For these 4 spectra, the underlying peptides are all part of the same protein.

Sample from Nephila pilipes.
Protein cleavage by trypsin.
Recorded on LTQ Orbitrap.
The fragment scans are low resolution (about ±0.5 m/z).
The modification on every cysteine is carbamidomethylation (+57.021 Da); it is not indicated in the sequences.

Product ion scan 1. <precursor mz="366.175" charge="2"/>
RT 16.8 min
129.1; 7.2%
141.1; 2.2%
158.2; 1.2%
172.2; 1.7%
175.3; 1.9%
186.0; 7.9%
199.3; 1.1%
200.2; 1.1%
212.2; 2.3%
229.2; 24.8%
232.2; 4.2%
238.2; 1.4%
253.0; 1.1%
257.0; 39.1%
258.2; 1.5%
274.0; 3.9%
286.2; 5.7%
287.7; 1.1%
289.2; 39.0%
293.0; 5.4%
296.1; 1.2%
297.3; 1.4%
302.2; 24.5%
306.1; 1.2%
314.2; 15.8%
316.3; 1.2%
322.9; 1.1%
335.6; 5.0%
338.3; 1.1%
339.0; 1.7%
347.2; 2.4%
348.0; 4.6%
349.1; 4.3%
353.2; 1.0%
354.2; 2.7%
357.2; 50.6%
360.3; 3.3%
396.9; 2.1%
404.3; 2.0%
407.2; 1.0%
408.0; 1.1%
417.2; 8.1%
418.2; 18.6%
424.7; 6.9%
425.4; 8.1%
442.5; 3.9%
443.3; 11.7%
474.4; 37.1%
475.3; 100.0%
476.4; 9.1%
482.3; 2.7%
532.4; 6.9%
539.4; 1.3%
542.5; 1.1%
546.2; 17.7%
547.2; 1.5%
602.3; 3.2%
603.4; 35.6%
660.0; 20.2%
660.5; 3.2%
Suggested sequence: AGGAGEGGR
Confidence: 0.99
Peak identities:
mz,ion
129.1,b2
186.0,b3
229.2,y5-H2O²⁺ or a4
232.2,y2
257.0,b4
286.2,a5
289.2,y3
302.2,y7²⁺
314.2,b5
357.2,precursor-H2O²⁺
418.2,y4
425.4,b6-H2O
443.3,b6
475.3,y5
476.4,y5+i
482.3,b7-H2O
546.2,y6
547.2,y6+i
603.4,y7
660.5,y8

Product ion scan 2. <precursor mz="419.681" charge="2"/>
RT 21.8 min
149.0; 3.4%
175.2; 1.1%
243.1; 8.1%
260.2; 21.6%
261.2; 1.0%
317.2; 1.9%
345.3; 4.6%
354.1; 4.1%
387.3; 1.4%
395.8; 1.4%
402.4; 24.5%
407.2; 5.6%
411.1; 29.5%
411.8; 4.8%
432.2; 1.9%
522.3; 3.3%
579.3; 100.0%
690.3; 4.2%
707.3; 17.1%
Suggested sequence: MQGDTMR
Confidence: 0.99
Peak identities:
mz,ion
175.2,y1
243.1,b2-NH3
260.2,b2
317.2,b3
345.3,y6-H2O²⁺
354.1,y6²⁺
407.2,y3
432.2,b4
522.3,y4
579.3,y5
690.3,y6-NH3
707.3,y6

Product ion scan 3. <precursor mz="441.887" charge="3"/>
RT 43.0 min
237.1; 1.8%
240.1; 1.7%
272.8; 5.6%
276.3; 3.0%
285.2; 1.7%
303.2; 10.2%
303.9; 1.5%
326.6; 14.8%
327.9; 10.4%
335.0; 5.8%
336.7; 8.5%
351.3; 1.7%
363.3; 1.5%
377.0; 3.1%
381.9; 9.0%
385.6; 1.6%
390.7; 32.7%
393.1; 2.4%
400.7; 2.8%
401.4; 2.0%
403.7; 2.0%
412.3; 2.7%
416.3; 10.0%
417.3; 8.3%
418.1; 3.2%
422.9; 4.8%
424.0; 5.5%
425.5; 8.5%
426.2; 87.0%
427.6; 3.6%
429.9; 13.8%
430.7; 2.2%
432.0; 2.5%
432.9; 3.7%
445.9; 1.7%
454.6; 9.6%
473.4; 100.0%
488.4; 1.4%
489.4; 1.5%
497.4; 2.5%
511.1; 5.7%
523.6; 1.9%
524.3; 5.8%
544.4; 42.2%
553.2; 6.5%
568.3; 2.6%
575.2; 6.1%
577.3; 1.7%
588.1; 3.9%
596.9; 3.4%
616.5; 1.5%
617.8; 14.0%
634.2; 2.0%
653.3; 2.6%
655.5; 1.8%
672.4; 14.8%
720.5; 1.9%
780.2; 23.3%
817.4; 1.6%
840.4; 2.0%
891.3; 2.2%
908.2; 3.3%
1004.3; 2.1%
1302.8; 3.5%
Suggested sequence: MSSAFQQAGIQR
Confidence: 0.99
Peak identities:
mz,ion
272.8,y5²⁺
303.2,y2
326.6,b6²⁺
336.7,y6²⁺
381.9,b7-H2O²⁺
390.7,b7²⁺
400.7,y7²⁺
416.3,y3
426.2,b8²⁺
454.6,b9²⁺
473.4,y4
524.3,b5
544.4,y5
553.2,y10²⁺
575.2,b11²⁺
596.9,y11²⁺
672.4,y6
780.2,b7

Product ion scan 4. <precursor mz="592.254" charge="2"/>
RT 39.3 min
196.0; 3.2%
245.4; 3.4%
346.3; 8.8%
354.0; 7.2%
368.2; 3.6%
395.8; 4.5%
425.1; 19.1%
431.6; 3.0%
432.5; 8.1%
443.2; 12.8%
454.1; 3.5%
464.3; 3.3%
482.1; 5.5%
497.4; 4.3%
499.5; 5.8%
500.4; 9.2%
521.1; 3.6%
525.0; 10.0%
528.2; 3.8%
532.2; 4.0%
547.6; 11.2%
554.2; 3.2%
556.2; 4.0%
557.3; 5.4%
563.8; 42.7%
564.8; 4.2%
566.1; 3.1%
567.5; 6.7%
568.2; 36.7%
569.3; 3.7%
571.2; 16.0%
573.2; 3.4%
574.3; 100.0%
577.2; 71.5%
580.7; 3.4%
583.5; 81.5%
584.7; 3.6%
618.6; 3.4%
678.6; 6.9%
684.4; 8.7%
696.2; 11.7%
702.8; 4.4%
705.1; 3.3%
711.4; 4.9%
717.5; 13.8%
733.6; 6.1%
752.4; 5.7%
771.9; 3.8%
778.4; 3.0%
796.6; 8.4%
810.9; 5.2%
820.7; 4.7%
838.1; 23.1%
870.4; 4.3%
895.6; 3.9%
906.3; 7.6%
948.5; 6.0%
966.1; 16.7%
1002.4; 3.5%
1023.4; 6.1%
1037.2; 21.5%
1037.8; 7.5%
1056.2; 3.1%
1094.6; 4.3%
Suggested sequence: GYGPGYGGEGAAGA
Confidence: 0.99
Peak identities:
mz,ion
346.3,y5
532.2,y7
571.2,y8-H2O
577.2,b6-H2O
583.5,precursor-H2O²⁺
752.4,y9
838.1,b9
906.3,y11
966.1,b11
1037.2,b12

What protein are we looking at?
Major ampullate spidroin 3C variant 1 (MaSp3C1, A0A8X6USJ2).